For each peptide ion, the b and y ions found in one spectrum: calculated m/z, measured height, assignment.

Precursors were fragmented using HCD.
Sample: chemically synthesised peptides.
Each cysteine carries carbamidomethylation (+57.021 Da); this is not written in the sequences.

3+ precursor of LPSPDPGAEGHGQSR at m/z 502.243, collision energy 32
175.12 1 y1
211.14 6 b2
292.65 3 y5^2
298.18 4 b3
321.16 3 y6^2
421.20 2 y8^2
447.23 8 y4
449.71 4 y9^2
498.24 100 y10^2
510.26 2 b5
555.75 9 y11^2
584.29 3 y5
604.28 29 y12^2
641.31 7 y6
647.79 16 y13^2
696.32 3 y14^2
770.35 4 y7
841.39 2 y8
898.41 3 y9
995.47 10 y10
1110.49 1 y11

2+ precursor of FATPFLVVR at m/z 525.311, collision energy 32
175.12 9 y1
219.11 67 b2
274.19 6 y2
317.21 2 y5^2
320.16 15 b3
365.73 65 y6^2
373.26 17 y3
416.26 17 y7^2
486.34 35 y4
633.41 34 y5
730.46 100 y6
831.51 23 y7
902.55 9 y8

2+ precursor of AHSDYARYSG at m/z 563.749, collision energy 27
209.10 88 b2
296.14 9 b3
401.19 2 b7^2
411.16 5 b4
482.24 2 y4
482.72 4 b8^2
526.23 7 b9^2
528.23 48 y9^2
553.27 6 y5
574.23 2 b5
716.34 14 y6
831.36 17 y7
918.40 100 y8

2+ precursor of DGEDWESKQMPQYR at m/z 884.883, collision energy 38
173.06 18 b2
175.12 26 y1
302.10 30 b3
338.18 13 y2
417.13 30 b4
466.24 5 y3
519.26 3 y8^2
563.29 100 y4
603.20 9 b5
676.82 4 y10^2
694.33 56 y5
732.25 4 b6
734.34 2 y11^2
819.28 2 b7
822.39 64 y6
950.49 35 y7
1037.52 84 y8
1075.43 6 b9
1166.56 48 y9
1206.47 3 b10
1352.64 13 y10
1467.67 7 y11

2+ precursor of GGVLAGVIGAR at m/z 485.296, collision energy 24
175.12 5 y1
214.12 39 b3
246.16 2 y2
303.18 15 y3
327.20 16 b4
378.74 9 y8^2
398.24 19 b5
416.26 23 y4
455.26 4 b6
515.33 10 y5
554.33 7 b7
572.35 100 y6
643.39 78 y7
667.41 3 b8
756.47 25 y8

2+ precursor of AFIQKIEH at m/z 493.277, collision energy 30
156.08 78 y1
219.11 93 b2
285.12 23 y2
327.68 6 y5^2
332.20 18 b3
384.22 87 y6^2
398.20 26 y3
457.76 60 y7^2
460.26 6 b4
526.30 59 y4
588.35 3 b5
654.36 77 y5
701.43 12 b6
767.44 100 y6
830.48 18 b7
914.51 5 y7

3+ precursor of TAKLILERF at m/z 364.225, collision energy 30
166.09 8 y1
173.09 7 b2
226.12 1 y3^2
282.66 3 y4^2
301.19 10 b3
322.19 24 y2
414.27 40 b4
451.23 83 y3
459.79 5 y7^2
495.31 2 y8^2
527.36 16 b5
564.31 100 y4
677.40 28 y5
790.48 33 y6

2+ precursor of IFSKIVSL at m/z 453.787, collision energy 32
132.10 48 y1
219.13 64 y2
261.16 30 b2
318.20 8 y3
431.29 7 y4
476.29 83 b4
559.38 17 y5
589.37 16 b5
646.41 100 y6
688.44 12 b6
775.47 22 b7
793.48 55 y7

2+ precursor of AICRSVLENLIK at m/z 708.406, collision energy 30
147.11 59 y1
185.13 6 b2
260.20 50 y2
345.16 2 b3
373.28 7 y3
465.25 17 b8^2
487.32 17 y4
501.26 7 b4
522.27 63 b9^2
578.81 35 b10^2
588.29 2 b5
616.37 11 y5
687.36 17 b6
729.45 3 y6
800.44 28 b7
915.55 6 y8
929.49 46 b8
1043.53 100 b9
1156.61 89 b10
1231.68 2 y10
1269.70 52 b11